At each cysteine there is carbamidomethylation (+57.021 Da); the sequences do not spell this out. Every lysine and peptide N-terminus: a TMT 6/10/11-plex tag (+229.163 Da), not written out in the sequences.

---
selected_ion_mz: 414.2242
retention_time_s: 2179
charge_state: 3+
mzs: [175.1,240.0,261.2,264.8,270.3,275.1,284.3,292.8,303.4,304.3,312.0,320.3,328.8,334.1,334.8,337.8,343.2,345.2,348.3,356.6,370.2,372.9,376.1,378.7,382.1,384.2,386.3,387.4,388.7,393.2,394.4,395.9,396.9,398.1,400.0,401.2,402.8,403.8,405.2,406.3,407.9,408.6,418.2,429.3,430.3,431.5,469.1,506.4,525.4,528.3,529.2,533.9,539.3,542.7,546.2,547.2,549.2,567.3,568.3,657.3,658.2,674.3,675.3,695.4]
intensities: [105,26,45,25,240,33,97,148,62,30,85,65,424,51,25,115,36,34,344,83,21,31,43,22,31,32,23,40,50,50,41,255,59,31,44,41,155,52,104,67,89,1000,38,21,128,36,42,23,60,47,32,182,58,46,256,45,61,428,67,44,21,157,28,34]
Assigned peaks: 175.1 = y1 +R; 418.2 = y3 +NE; 546.2 = y4 +Q; 674.3 = y5 +Q; 337.8 = y5^2; 343.2 = b1 +I; 430.3 = b2 +S; 567.3 = b3 +H; 284.3 = b3^2; 695.4 = b4 +Q; 348.3 = b4^2; 533.9 = b7^2 +QNE; 328.8 = y5-H2O^2; 408.6 = prec-H2O^3; 431.5 = b2 iso1; 547.2 = y4 iso1; 568.3 = b3 iso1; 675.3 = y5 iso1
Match: ISHQQNER (confidence 0.99)
Modifications: only the fixed ones
Calculated monoisotopic mass: 1239.6523 Da
Intensity explained: 57%
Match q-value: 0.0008
Protein match: ATP-dependent RNA helicase DHX29 (Dhx29, D3ZHW0)
Location: 317-324
Neutral mass: 1239.651 Da
Residues whose order the peaks leave open: N6-E7

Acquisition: Taxonomy: Rattus norvegicus. Liver homogenised, or plasma depleted of six abundant proteins; SDS denaturation, TCEP/iodoacetamide, acetone precipitation, trypsin/LysC digest, TMT labelling, high-pH reversed-phase fractionation into 8 fractions; nanoLC C18 75 cm, Orbitrap Fusion Lumos SPS-MS3. Conditions of this sample: strain: Han Wistar (RjHan:WI); time: 12 weeks on diet; diet: CDAA and CSAA animals mixed in one TMT plex. The proteins were cleaved with trypsin. The mass spectrometer used was Orbitrap Fusion Lumos, with CID as the fragmentation method. The fragment scans are low resolution (about ±0.5 m/z).